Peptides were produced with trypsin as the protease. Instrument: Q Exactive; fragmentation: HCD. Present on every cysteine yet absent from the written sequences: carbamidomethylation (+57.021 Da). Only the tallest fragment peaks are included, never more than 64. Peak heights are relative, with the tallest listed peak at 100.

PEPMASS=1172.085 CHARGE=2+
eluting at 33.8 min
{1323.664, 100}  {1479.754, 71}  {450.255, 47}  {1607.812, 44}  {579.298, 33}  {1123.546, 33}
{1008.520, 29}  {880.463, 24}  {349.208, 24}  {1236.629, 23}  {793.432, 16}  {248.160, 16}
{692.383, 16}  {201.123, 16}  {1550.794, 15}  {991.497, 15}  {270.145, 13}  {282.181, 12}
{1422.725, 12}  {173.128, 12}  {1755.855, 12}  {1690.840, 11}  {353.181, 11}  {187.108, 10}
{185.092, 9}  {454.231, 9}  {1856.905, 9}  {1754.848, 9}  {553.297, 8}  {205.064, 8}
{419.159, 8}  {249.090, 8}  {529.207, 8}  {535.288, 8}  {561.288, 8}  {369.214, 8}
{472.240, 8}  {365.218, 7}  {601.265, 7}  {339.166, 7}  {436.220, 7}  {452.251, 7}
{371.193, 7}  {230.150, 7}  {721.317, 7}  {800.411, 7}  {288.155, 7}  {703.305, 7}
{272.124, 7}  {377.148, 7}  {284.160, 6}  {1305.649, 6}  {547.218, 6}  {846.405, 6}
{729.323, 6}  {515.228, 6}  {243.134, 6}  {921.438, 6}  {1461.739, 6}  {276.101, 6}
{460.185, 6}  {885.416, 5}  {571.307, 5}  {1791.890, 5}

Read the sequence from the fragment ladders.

Precursor neutral mass is 2342.155 Da (m/z 1172.085, charge state 2+).

Start at 19.018 (water plus a proton) and follow the y series from the C-terminus:
y2 248.160: +229.142 = a gap that could be K + T
y3 349.208: +101.048 = T
y4 450.255: +101.047 = T
y5 579.298: +129.043 = E
y6 692.383: +113.085 = L/I
y7 793.432: +101.049 = T
y8 880.463: +87.031 = S
y9 1008.520: +128.057 = Q
y10 1123.546: +115.026 = D
y11 1236.629: +113.083 = L/I
y12 1323.664: +87.035 = S
y13 1422.725: +99.061 = V
y14 1479.754: +57.029 = G
y15 1550.794: +71.040 = A
y16 1607.812: +57.018 = G
y17 1754.848: +147.036 = M(+15.99)
The gap from the last y ion to the whole peptide (MH+) is 588.31, which corresponds to a gap (residues unknown)

b series from the N-terminal end, starting value H+ (1.007):
b2 187.108: +186.101 = a gap that could be S + V
b 921.438: +734.330 = a gap (residues unknown)

Joining the ladders at b 187.108 and y 1754.848: 402.21 = a gap (residues unknown)

Combined: <gap 186.101><gap 402.21>M(ox)GAGVSLDQSTLETT<gap 229.142>. These steps give only the mass of each gap. Each L may be isoleucine.

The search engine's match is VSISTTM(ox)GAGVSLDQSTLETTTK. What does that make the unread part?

186.101 Da is VS, whose residues add up to 186.100.
402.21 Da is ISTT, whose residues add up to 402.211.
229.142 Da is TK, whose residues add up to 229.143.
Peptide mass: 2342.152 Da (calculated).

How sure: 99%
Explained peaks:
m/z 248.16: y_2
m/z 349.21: y_3
m/z 450.26: y_4
m/z 579.30: y_5
m/z 692.38: y_6
m/z 793.43: y_7
m/z 880.46: y_8
m/z 1008.52: y_9
m/z 1123.55: y_10
m/z 1236.63: y_11
m/z 1323.66: y_12
m/z 1422.73: y_13
m/z 1479.75: y_14
m/z 1550.79: y_15
m/z 1607.81: y_16
m/z 1754.85: y_17
m/z 187.11: b_2
m/z 921.44: b_10
m/z 230.15: y_2-H2O
m/z 561.29: y_5-H2O
m/z 991.50: y_9-NH3
m/z 1305.65: y_12-H2O
m/z 1461.74: y_14-H2O
m/z 1690.84: y_17-CH4SO
m/z 1791.89: y_18-CH4SO
m/z 282.18: b_3-H2O
m/z 369.21: b_4-H2O
m/z 571.31: b_6-H2O
m/z 800.41: b_9-CH4SO
m/z 846.41: b_9-H2O
m/z 173.13: internal SI-CO
m/z 201.12: internal SI
m/z 205.06: internal M(ox)G
m/z 243.13: internal LE
m/z 249.09: internal TM(ox)
m/z 270.15: internal SIS-H2O
m/z 276.10: internal M(ox)GA
m/z 288.16: internal SIS
m/z 377.15: internal TM(ox)GA
m/z 1755.86: y_17 isotope